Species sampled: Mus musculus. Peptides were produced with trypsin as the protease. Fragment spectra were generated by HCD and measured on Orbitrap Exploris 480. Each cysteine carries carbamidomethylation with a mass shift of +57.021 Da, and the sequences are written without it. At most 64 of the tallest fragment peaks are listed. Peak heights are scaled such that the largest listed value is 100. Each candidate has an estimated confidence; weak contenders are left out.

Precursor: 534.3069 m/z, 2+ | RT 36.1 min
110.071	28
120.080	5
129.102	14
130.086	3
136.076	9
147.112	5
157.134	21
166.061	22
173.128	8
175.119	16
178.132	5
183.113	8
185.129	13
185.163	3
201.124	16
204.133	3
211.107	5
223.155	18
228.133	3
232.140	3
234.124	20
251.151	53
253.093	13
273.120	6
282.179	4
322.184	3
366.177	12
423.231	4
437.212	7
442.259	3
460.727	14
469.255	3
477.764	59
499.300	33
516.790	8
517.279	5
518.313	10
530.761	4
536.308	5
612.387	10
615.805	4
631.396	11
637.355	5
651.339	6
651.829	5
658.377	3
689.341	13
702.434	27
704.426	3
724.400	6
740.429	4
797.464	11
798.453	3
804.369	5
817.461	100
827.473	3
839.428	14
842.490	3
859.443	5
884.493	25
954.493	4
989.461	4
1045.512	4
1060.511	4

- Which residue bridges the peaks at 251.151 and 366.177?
  Observed 115.026, residue mass 115.027, matched to aspartate (D).

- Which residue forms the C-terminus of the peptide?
  R = arginine.

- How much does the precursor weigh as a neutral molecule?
  That works out to 1066.599 Da: (m/z − 1.00728) × 2.

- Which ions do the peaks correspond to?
  175.12 is y1 +R; 518.31 is y4 +MIV; 631.40 is y5 +I; 702.43 is y6 +A; 817.46 is y7 +D; 477.76 is y8^2+ +H; 251.15 is b2 +LH; 366.18 is b3 +D; 437.21 is b4 +A; 469.26 is y8-NH3^2+; 223.16 is a2; 157.13 is int AI-CO; 185.13 is int AI; 253.09 is int HD; 110.07 is imm(H)

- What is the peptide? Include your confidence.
  * LHDAIMIVR, 99%

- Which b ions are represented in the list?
  b2, b3 and b4.